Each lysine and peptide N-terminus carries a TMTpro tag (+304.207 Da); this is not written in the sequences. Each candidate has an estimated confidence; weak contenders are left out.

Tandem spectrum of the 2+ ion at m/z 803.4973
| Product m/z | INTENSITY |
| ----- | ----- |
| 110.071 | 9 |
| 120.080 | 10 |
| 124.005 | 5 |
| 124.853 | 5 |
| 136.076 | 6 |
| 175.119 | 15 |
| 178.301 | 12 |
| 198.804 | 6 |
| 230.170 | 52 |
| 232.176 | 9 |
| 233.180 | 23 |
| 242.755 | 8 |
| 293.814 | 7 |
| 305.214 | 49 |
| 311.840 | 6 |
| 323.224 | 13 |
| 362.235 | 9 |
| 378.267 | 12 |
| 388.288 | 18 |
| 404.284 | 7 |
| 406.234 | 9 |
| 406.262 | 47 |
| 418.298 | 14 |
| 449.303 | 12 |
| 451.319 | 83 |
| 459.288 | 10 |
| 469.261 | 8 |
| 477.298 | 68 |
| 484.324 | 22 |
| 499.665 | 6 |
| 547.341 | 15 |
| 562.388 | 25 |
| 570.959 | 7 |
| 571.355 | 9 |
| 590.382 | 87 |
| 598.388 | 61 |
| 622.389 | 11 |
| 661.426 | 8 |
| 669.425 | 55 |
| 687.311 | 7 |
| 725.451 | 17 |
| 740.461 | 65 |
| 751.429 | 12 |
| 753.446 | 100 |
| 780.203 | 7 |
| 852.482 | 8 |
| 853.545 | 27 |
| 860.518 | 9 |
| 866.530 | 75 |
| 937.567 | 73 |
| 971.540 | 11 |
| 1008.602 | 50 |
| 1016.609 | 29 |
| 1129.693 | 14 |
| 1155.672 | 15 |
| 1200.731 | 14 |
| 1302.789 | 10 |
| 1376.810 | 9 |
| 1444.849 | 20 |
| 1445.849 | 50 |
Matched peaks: imm(F) (120.080); imm(Y) (136.076); intact tag (305.214); a1 (378.267); b1 (406.262); a2 (449.303); y1 (451.319); b2-18 (459.288); b2 (477.298); a3 (562.388); b3 (590.382); y2 (598.388); y3 (669.425); a4 (725.451); y4 (740.461); b4 (753.446); y5 (853.545); b5 (866.530); b6 (937.567); b7 (1008.602); y6 (1016.609); y7 (1129.693); b8 (1155.672); y8 (1200.731)
Assignment: TALYLAAFK, secure, 99%
PTMs: only the fixed ones
Precursor error: +0.8 ppm
Cleavages seen: 8 of 8
Protein: Serine/threonine-protein phosphatase 6 regulatory ankyrin repeat subunit B (Ankrd44, B2RXR6)
Position in protein: 602-610
Precursor neutral mass: 1604.980 Da

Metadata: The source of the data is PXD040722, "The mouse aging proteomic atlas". Sample species: Mus musculus. Conditions of this sample: strain: C57BL/6J; genotype: wild type; mixed in run: ages 6, 15, 24 and 30 months. Protease for the digest: trypsin. What were the spectra measured on? Orbitrap Fusion Lumos.